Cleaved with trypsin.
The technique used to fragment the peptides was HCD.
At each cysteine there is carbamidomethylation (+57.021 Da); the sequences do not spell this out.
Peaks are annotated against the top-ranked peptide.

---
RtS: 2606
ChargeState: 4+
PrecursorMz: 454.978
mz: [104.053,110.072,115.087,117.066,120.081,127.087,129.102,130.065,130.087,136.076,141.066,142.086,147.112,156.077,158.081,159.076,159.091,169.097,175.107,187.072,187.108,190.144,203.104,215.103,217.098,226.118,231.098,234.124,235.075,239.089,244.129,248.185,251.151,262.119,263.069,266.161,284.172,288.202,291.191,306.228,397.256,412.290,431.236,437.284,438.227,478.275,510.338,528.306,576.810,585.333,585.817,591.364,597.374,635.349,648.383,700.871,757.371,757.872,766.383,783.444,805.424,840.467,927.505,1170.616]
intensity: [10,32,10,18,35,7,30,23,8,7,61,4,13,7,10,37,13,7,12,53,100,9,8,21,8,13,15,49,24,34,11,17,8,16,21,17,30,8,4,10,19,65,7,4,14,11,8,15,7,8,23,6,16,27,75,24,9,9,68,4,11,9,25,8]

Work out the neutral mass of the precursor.
Computed: 1815.883 Da. Method: (m/z − 1.00728) × 4.

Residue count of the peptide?
16 residues.

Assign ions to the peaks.
| m/z | ion |
|---|---|
| 766.383 | y13++ |
| 187.072 | b2 |
| 159.076 | a2 |
| 110.072 | immonium H |
| 284.172 | y2 |
| 129.102 | y1-H2O |
| 635.349 | y11++ |
| 927.505 | y8 |
| 585.817 | y10++ |
| 397.256 | y3 |
| 266.161 | y2-H2O |
| 597.374 | y5 |
| 528.306 | y9++ |
| 159.091 | immonium W |
| 147.112 | y1 |
| 104.053 | immonium M |
| 840.467 | y7 |
| 757.872 | y13-NH3++ |
| 757.371 | y13-H2O++ |
| 130.087 | y1-NH3 |
| 1170.616 | y10 |
| 510.338 | y4 |
| 576.810 | y10-H2O++ |
| 783.444 | y6 |

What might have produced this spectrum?
ADVDM(ox)VDKSGWSLLHK (confident)

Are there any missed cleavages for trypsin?
Missed cleavages: 1; C-terminal to K8.

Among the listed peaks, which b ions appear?
b2.